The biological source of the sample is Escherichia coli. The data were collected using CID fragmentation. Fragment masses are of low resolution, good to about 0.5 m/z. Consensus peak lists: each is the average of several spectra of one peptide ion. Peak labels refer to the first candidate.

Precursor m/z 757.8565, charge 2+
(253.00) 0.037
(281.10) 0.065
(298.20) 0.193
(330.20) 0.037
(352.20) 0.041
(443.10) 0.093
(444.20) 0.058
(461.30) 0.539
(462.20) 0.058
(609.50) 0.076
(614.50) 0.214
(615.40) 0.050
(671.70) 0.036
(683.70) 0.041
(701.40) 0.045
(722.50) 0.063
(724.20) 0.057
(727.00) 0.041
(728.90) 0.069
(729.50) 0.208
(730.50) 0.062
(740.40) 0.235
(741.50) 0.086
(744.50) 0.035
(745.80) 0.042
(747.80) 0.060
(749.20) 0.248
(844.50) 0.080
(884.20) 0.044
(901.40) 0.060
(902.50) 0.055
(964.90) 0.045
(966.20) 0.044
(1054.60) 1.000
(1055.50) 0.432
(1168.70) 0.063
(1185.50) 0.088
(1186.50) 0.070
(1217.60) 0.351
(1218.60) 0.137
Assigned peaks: y3 +PTL at 330.20, y6 +AGR at 614.50, y7 +D at 729.50, y8 +D at 844.50, y10 +PL at 1054.60, y11 +Y at 1217.60, y11^2 at 609.50, b2 +C(cam)H at 298.20, b3 +Y at 461.30, b7 at 901.40, b10 +AGR at 1185.50, b3-H2O at 443.10, b10-NH3 at 1168.70, prec-H2O^2 at 749.20, b3 isotope at 462.20, y6 isotope at 615.40, y7 isotope at 730.50, y10 isotope at 1055.50, b10 isotope at 1186.50, y11 isotope at 1218.60
Interpretation: C(cam)HYPLDDAGRPTL
Match confidence: 0.99
Lower-ranked matches: none found
Formula: C65H99N19O21S | Theoretical neutral mass: 1513.6984 Da | Matched intensity: 77% | Bond coverage: 6 of 12